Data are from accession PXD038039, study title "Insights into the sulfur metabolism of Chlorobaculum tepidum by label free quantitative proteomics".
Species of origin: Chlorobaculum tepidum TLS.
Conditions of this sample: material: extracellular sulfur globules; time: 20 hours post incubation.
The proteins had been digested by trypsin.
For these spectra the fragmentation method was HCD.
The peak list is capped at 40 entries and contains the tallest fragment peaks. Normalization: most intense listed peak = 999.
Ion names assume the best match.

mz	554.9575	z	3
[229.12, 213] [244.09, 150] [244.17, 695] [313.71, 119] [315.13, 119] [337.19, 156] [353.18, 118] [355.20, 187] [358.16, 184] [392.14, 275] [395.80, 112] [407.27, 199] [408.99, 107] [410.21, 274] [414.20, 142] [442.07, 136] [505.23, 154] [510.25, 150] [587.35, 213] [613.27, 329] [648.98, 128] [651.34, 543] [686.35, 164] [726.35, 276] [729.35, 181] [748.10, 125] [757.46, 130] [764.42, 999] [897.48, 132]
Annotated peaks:
y3 +FIK 407.27
y5 +DE 651.34
y6 +L 764.42
b4 414.20
b7 +ISD 729.35
b5-NH3 510.25
internal ADQ 315.13
internal LDE 358.16
internal DEF 392.14
internal LDEF 505.23
Interpretation: VADQISDAVLDEFIK
Posterior probability: 0.90
Modifications: none; Elemental formula: C74H119N17O26; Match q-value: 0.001; Source protein: S-adenosylmethionine synthase (metK, Q8KEG7); Measured neutral mass: 1661.851 Da